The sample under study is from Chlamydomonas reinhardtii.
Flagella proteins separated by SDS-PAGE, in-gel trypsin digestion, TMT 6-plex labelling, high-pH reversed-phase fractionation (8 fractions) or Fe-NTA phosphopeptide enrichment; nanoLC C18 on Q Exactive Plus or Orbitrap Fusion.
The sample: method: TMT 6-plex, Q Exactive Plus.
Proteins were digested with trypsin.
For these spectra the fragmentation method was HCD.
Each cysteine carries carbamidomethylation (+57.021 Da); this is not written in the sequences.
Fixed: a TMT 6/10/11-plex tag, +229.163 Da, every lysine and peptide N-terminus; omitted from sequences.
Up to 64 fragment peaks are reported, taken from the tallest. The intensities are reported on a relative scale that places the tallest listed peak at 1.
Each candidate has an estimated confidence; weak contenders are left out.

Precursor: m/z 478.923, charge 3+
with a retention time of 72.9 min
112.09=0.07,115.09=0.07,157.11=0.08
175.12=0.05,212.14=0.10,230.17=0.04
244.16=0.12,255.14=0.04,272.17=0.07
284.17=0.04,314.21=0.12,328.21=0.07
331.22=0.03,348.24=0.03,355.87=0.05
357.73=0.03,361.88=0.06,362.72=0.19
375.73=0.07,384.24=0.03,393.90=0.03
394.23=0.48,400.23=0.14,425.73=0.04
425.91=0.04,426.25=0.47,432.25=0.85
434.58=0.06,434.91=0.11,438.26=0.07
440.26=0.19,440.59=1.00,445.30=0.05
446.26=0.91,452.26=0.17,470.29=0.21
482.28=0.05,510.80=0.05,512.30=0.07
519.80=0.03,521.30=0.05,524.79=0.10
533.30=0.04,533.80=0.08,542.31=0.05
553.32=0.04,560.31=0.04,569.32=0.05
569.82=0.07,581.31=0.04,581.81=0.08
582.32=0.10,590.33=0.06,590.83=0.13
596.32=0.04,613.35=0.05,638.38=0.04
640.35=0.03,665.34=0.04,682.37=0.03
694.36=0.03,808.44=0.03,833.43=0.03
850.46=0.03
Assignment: TRPAS[+79.9663]AGGRPR
ID confidence: secure
Competing matches: none
Modifications: phosphorylation on S5 | Chemical formula: C53[13C]4H101N21[15N]O19P | Share of listed intensity explained: 29% | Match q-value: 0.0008 | Species: Chlamydomonas reinhardtii | Precursor neutral mass: 1433.747 Da
Fragment matches:
ion	m/z
R-NH3 immonium	112.09
y(1)-H2O	157.11
y(1)	175.12
whole tag	230.17
b(2)^2+	244.16
y(2)-NH3	255.14
y(2)	272.17
b(3)-NH3^2+	284.17
b(4)^2+	328.21
b(1)	331.22
b(5)-H3PO4^2+	362.72
y(9)-H3PO4^2+	425.73
precursor-H3PO4^3+	446.26
b(2)-NH3	470.29
b(9)-H3PO4^2+	533.30
y(5)	542.31
y(6)-NH3	596.32
y(6)	613.35
b(4)-NH3	638.38
y(7)-H3PO4	682.37
y(9)-H3PO4	850.46